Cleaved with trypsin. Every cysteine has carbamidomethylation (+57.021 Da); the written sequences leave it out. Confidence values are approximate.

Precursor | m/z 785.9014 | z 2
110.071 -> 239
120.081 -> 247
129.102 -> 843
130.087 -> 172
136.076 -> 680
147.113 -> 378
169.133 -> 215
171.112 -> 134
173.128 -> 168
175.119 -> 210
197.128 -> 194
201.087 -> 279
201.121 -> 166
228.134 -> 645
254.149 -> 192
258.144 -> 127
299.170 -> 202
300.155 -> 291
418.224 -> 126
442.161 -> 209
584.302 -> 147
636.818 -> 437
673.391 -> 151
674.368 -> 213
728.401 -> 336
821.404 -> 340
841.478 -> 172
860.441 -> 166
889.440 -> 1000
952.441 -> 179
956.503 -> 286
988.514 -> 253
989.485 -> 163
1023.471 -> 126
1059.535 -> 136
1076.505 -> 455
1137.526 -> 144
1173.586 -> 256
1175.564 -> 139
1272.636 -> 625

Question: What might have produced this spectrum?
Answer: LNAPVSEEALEGVDK
Reliability: 0.99

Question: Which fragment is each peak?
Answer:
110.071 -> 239 [?]
120.081 -> 247 [?]
129.102 -> 843 [y1-18]
130.087 -> 172 [y1-17]
136.076 -> 680 [?]
147.113 -> 378 [y1]
169.133 -> 215 [?]
171.112 -> 134 [?]
173.128 -> 168 [?]
175.119 -> 210 [?]
197.128 -> 194 [?]
201.087 -> 279 [?]
201.121 -> 166 [?]
228.134 -> 645 [b2]
254.149 -> 192 [?]
258.144 -> 127 [?]
299.170 -> 202 [b3]
300.155 -> 291 [internal-LEG]
418.224 -> 126 [y4]
442.161 -> 209 [?]
584.302 -> 147 [?]
636.818 -> 437 [y12^2]
673.391 -> 151 [?]
674.368 -> 213 [?]
728.401 -> 336 [?]
821.404 -> 340 [?]
841.478 -> 172 [?]
860.441 -> 166 [y8]
889.440 -> 1000 [?]
952.441 -> 179 [?]
956.503 -> 286 [?]
988.514 -> 253 [?]
989.485 -> 163 [y9]
1023.471 -> 126 [?]
1059.535 -> 136 [?]
1076.505 -> 455 [y10]
1137.526 -> 144 [?]
1173.586 -> 256 [?]
1175.564 -> 139 [y11]
1272.636 -> 625 [y12]